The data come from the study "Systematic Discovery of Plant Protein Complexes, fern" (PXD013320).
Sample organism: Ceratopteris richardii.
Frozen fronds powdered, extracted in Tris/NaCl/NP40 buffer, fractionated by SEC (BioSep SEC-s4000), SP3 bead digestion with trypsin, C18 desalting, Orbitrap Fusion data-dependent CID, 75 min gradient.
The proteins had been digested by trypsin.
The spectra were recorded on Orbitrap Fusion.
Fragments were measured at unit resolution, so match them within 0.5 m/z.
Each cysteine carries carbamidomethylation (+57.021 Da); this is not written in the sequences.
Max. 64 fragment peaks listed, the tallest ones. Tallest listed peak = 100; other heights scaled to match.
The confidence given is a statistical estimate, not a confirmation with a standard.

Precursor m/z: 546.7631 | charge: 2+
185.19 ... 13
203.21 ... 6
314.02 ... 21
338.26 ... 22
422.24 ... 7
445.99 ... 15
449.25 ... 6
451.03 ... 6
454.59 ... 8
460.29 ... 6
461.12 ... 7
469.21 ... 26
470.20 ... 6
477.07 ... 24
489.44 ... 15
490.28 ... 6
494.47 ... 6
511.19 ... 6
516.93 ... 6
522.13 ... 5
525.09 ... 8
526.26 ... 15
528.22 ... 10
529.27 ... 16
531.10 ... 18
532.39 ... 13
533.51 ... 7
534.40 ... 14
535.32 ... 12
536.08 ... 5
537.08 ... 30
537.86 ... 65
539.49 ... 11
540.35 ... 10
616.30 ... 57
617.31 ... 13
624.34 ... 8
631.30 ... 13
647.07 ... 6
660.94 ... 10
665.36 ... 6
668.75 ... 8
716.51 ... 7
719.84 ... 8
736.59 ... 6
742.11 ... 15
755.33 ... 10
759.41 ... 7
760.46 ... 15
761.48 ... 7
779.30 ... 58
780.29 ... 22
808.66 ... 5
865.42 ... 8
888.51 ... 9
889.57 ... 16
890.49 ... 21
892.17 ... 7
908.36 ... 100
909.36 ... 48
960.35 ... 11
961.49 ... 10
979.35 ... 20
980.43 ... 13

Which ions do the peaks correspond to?
338.26 [y(2)]; 469.21 [y(3)]; 616.30 [y(4)]; 779.30 [y(5)]; 908.36 [y(6)]; 454.59 [y(6)++]; 979.35 [y(7)]; 185.19 [b(2)]; 314.02 [b(3)]; 477.07 [b(4)]; 624.34 [b(5)]; 755.33 [b(6)]; 449.25 [a(4)]; 537.86 [p-H2O++]; 470.20 [y(3) 13C]; 617.31 [y(4) 13C]; 780.29 [y(5) 13C]; 909.36 [y(6) 13C]; 980.43 [y(7) 13C]

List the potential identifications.
IAEYFMYR
Confidence: confident

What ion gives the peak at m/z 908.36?
That's y(6) at m/z 908.36, in other words the last 6 residues (EYFMYR), charge 1+.

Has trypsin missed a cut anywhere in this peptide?
None.

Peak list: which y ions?
y2, y3, y4, y5, y6 and y7.